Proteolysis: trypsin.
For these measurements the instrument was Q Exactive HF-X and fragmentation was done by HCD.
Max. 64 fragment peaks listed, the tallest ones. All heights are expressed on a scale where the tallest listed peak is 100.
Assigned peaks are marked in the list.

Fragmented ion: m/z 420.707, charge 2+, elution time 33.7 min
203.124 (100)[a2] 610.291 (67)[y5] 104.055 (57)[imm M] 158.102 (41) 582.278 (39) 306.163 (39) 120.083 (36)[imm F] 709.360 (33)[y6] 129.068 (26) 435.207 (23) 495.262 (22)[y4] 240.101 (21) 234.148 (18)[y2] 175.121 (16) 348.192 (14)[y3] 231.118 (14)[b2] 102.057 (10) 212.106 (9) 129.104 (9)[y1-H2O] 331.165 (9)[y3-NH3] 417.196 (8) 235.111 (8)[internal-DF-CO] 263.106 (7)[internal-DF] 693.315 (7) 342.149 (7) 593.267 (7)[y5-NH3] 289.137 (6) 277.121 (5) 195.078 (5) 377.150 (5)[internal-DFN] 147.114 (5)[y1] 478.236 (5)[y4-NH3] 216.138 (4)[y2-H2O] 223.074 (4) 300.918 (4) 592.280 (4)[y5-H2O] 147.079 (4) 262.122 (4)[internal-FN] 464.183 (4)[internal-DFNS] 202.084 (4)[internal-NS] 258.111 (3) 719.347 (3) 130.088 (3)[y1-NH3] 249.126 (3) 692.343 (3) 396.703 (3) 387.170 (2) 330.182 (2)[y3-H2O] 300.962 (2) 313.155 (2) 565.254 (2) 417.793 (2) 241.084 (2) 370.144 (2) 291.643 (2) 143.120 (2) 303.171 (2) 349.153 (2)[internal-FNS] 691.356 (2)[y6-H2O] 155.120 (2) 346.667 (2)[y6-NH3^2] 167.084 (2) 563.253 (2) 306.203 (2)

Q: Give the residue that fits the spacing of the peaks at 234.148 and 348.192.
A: The two peaks differ by 114.044; this matches asparagine (N), residue mass 114.043.

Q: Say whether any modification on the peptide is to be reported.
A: No.

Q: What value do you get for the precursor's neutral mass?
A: The calculation (m/z − 1.00728) × 2 returns 839.399 Da.

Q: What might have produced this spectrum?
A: MVDFNSK
Confidence: very high, 99%

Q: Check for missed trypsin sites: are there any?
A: None were missed.

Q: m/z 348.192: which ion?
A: The peak at m/z 348.192 belongs to y3, i.e. the last 3 residues (NSK), charge 1+.

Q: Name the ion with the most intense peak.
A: The ion a2 accounts for m/z 203.124: the first 2 residues (MV), charge 1+, minus CO.